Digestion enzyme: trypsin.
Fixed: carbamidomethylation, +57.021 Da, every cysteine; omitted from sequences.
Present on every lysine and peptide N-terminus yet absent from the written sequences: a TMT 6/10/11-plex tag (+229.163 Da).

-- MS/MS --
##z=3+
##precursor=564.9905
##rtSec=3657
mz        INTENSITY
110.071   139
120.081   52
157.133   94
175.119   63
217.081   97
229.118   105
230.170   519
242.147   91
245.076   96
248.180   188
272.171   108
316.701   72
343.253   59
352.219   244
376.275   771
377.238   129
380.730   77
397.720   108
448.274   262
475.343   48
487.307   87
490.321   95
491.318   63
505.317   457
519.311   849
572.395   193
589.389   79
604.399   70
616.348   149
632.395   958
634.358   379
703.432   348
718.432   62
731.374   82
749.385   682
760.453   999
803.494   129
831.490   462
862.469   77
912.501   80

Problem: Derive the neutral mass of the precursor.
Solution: The neutral mass is 1691.950 Da, from (m/z − 1.00728) × 3.

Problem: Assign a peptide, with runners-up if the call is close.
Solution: FAALAGAIDEEK
Conf.: firm
Other contenders: none

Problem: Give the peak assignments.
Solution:
imm F	120.081
internal DE-CO	217.081
internal ID	229.118
cleaved tag	230.170
internal LAG	242.147
internal DE	245.076
y1	376.275
b1	377.238
b2	448.274
y2-H2O	487.307
a3	491.318
y2	505.317
b3	519.311
a4	604.399
y3-H2O	616.348
b4	632.395
y3	634.358
b5	703.432
y4-H2O	731.374
y4	749.385
b6	760.453
a7	803.494
b7	831.490
y5	862.469

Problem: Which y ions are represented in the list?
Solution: y1, y2, y3, y4 and y5.

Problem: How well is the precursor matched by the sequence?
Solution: Calculated m/z 564.9906 implies an error of -0.2 ppm.

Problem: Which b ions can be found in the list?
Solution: b1, b2, b3, b4, b5, b6 and b7.